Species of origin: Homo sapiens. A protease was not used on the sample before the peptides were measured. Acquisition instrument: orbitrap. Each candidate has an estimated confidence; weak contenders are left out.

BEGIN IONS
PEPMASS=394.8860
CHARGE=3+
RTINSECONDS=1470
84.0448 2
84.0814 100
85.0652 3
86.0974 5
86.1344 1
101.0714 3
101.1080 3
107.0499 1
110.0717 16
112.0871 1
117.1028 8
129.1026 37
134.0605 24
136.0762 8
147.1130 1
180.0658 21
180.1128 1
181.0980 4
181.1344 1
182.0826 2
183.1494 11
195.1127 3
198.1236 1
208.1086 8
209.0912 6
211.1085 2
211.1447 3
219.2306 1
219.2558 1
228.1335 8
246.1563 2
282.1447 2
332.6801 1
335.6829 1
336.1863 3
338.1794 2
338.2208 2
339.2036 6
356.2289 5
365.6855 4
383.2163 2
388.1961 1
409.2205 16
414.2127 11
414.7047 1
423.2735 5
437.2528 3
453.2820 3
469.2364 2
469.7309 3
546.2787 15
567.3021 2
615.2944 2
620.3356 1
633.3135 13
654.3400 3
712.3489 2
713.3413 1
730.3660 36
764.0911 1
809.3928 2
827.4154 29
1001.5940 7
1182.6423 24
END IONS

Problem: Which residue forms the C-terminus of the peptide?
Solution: Y = tyrosine.

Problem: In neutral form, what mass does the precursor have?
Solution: By the relation M = (m/z − 1.00728) × 3, M is 1181.636 Da.

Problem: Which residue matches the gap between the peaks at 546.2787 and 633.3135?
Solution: Gap of 87.0348 observed, consistent with residue mass 87.0320 for serine (S).

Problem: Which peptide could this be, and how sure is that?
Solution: KVQPPSHARY 99%

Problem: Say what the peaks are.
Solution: 84.0448 is Imm-Q-NH3 | 84.0814 is Imm-K-NH3 | 101.0714 is Imm-Q | 101.1080 is a(1) | 110.0717 is Imm-H | 112.0871 is Imm-R-NH3 | 136.0762 is Imm-Y | 182.0826 is y(1) | 211.1447 is b(2)-NH3 | 282.1447 is internal-PPS | 338.1794 is y(2) | 338.2208 is b(3)-H2O | 339.2036 is b(3)-NH3 | 356.2289 is b(3) | 365.6855 is y(6)++ | 409.2205 is y(3) | 414.2127 is y(7)++ | 453.2820 is b(4) | 469.2364 is y(8)-H2O++ | 469.7309 is y(8)-NH3++ | 546.2787 is y(4) | 615.2944 is y(5)-H2O | 620.3356 is b(6)-NH3 | 633.3135 is y(5) | 712.3489 is y(6)-H2O | 713.3413 is y(6)-NH3 | 730.3660 is y(6) | 827.4154 is y(7) | 1182.6423 is precursor

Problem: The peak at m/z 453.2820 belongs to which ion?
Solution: The ion b(4) accounts for m/z 453.2820: the first 4 residues (KVQP), charge 1+.

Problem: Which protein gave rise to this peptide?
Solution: USP6 N-terminal-like protein (USP6NL, Q92738), residues 606 to 615.